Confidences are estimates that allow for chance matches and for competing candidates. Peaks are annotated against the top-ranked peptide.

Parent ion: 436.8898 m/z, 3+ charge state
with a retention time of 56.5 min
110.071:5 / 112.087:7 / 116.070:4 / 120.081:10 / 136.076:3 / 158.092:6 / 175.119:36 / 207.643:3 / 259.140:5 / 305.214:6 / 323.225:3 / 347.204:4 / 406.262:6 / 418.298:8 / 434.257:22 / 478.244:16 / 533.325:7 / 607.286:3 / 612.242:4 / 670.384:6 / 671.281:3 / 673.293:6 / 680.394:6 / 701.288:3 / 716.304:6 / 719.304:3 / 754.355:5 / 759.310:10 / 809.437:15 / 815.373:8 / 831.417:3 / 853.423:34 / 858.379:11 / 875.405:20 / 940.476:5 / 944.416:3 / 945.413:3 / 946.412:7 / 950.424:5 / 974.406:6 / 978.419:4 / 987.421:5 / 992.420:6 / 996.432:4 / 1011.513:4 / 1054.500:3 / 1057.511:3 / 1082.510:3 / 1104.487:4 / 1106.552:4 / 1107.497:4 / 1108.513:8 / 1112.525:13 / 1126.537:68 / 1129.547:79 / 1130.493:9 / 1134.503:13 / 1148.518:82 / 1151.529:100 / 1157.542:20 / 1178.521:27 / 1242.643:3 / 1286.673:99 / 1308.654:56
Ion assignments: 175.119 -> y1 +R; 347.204 -> y3 +AT; 478.244 -> y4 +M; 875.405 -> y7 +VFE[Cation:Na]; 434.257 -> b1 +[TMTpro]-E; 533.325 -> b2 +V; 680.394 -> b3 +F; 831.417 -> b4 +E[Cation:Na]; 158.092 -> y1-NH3; 259.140 -> y2-NH3; 612.242 -> y5-NH3; 759.310 -> y6-NH3; 858.379 -> y7-NH3; 406.262 -> a1; 1308.654 -> parent; 112.087 -> immonium R-NH3; 120.081 -> immonium F; 305.214 -> tag ion
Peptide: [TMTpro]-EVFEMATR, carrying a sodium ion in place of a proton (+21.982 Da) at an undetermined site - 90%

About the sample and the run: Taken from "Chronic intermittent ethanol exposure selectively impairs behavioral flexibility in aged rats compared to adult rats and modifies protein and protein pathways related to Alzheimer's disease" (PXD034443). Sampled organism(s): Rattus norvegicus. Sample details: material: hippocampus; time: aged (70 weeks old at start); tmt mix: ethanol gavage and water gavage rats; fraction: 22. The digesting enzyme was trypsin. The measurements were made on Q Exactive HF.